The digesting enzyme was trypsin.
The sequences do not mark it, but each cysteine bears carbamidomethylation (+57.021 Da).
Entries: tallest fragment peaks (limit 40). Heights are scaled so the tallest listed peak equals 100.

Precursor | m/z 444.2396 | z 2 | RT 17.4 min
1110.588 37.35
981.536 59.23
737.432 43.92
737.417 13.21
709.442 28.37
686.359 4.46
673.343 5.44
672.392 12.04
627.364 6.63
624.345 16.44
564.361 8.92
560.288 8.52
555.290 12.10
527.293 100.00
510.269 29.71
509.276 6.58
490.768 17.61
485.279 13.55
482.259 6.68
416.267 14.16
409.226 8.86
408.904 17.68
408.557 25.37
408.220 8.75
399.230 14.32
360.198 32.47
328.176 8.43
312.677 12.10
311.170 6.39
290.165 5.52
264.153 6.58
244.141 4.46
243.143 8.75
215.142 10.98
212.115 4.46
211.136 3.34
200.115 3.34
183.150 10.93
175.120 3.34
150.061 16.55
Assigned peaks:
175.12 → y1
215.14 → b2
360.20 → b3-H2O
409.23 → y3
510.27 → y4
673.34 → y5
Peptide: TLYTHPR, probable
Modifications: none
Error: -1.6 ppm
Share of listed intensity explained: 14%
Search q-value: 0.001
Measured neutral mass: 886.465 Da
Order taken from the database: T1-L2, H5-P6